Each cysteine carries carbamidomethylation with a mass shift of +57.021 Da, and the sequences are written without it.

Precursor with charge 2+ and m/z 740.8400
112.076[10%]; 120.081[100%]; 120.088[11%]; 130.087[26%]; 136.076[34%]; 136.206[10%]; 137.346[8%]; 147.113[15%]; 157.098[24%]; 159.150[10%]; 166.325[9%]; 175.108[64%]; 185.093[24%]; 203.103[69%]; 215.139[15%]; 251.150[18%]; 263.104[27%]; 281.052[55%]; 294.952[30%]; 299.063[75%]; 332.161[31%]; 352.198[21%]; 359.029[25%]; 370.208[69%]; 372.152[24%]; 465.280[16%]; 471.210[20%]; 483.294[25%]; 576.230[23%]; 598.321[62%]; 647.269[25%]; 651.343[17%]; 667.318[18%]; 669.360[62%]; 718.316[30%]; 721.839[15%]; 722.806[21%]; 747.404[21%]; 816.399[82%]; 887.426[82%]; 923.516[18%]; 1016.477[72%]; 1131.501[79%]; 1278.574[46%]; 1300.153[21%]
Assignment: TTFDEAM[Oxidation]ADLHTL
Probability correct: 0.90
Elemental formula: C63H97N15O24S | Mass error: +6.9 ppm | Share of listed intensity explained: 66% | Bond coverage: 9 of 12 | Source protein: 14-3-3 protein sigma (SFN, P31947) | Position in protein: 196-208 | Species: Homo sapiens | Measured neutral mass: 1479.665 Da | Order taken from the database: H11-L13
Annotation: [(120.081, "immonium F"), (175.108, "a2"), (185.093, "b2-H2O"), (203.103, "b2"), (215.139, "y2-H2O"), (251.150, "internal-LH"), (263.104, "internal-FD"), (332.161, "b3-H2O"), (352.198, "y3-H2O"), (370.208, "y3"), (465.280, "y4-H2O"), (483.294, "y4"), (576.230, "b5-H2O"), (598.321, "y5"), (647.269, "b6-H2O"), (651.343, "y6-H2O"), (669.360, "y6"), (816.399, "y7"), (887.426, "y8"), (1016.477, "y9"), (1131.501, "y10"), (1278.574, "y11")]

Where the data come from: Organism(s): Homo sapiens. The experiment used HCD for fragmentation.